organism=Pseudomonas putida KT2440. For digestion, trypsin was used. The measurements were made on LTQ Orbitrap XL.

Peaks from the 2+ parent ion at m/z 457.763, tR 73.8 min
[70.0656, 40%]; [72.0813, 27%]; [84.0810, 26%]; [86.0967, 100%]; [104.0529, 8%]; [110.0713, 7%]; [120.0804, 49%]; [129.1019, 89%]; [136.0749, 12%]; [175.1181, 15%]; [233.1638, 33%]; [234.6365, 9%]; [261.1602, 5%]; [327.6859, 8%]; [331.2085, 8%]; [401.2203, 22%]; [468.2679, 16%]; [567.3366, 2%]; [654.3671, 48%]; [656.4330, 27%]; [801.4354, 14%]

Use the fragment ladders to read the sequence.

Neutral precursor mass: 913.511 Da, from m/z 457.763 at charge 2+.

y series, read from the C-terminus, starting from water plus a proton (19.018):
y1 175.1181: +156.1003 = R
y(n) 331.2085: +156.0904 = possibly R, or G + V
y(n) 468.2679: +137.0594 = H
y(n) 567.3366: +99.0687 = V
y(n) 654.3671: +87.0305 = S
y(n) 801.4354: +147.0683 = F
From the end of the y ladder to the whole peptide (MH+): 113.08 = L/I

Reading, N- to C-terminus: LFSVH{156.0904}R (unresolved stretches are given as masses). L stands for leucine or isoleucine, which have the same mass.

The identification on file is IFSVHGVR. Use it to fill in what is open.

GV weighs 156.090, for the gap of 156.0904.
Calculated mass 913.513 Da; observed 913.511 Da.

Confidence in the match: 0.99
What each peak is: 72.0813 [imm(V)], 86.0967 [imm(L/I)], 110.0713 [imm(H)], 120.0804 [imm(F)], 175.1181 [y1], 233.1638 [a2], 234.6365 [y4(2+)], 261.1602 [b2], 327.6859 [y6(2+)], 331.2085 [y3], 401.2203 [y7(2+)], 468.2679 [y4], 567.3366 [y5], 654.3671 [y6], 801.4354 [y7]